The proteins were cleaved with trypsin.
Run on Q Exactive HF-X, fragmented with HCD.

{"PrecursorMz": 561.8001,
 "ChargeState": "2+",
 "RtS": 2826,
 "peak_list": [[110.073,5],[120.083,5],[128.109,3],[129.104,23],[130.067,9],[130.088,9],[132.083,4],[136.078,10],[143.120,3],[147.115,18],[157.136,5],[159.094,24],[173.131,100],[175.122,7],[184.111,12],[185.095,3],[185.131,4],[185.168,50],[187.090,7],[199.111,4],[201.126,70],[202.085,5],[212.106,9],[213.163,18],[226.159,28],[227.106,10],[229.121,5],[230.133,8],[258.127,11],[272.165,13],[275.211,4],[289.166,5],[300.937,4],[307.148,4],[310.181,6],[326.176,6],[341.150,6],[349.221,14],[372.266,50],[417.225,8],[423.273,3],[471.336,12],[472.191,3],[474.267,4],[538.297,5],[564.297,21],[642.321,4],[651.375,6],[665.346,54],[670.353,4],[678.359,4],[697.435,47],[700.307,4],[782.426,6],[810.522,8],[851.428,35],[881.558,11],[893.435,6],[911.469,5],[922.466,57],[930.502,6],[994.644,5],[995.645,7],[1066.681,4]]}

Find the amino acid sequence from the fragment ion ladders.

For precursor m/z 561.8001 and charge 2+: neutral mass 1121.586 Da.

The y ions, taken from the C-terminus, build up from water plus a proton (19.018):
y1 175.122: +156.104 = R
y2 289.166: +114.044 = N
y3 417.225: +128.059 = Q
y4 564.297: +147.072 = F
y5 665.346: +101.049 = T
y6 851.428: +186.082 = W
y7 922.466: +71.038 = A
From: last y ion; to: whole peptide (MH+); difference: 200.13 = a gap (could be L/I + S, or T + V, in either order)

We read the b series from the N-terminus, starting from a proton (1.007):
b2 201.126: +200.119 = a gap (could be L/I + S, or T + V, in either order)
b3 272.165: +71.039 = A

From these steps alone: [200.119 Da]AWTFQNR.

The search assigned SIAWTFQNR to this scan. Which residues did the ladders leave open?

200.119: SI, 200.116 by calculation
Total: 1121.562 Da calculated, 1121.586 Da from the precursor.

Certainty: good
Assignments: 173.131 -> a2, 201.126 -> b2, 922.466 -> y7, 665.346 -> y5, 851.428 -> y6, 159.094 -> immonium W, 564.297 -> y4, 272.165 -> b3, 258.127 -> internal-AW, 230.133 -> internal-AW-CO, 417.225 -> y3, 175.122 -> y1, 157.136 -> internal-IA-CO, 120.083 -> immonium F, 289.166 -> y2, 185.131 -> internal-IA
Likely also present: VLNSTTALALPEVPKK (3+, m/z 561.01): 147.115 -> y1, 213.163 -> b2, 275.211 -> y2, 372.266 -> y3, 471.336 -> y4, 697.435 -> y6, 810.522 -> y7, 881.558 -> y8, 994.644 -> y9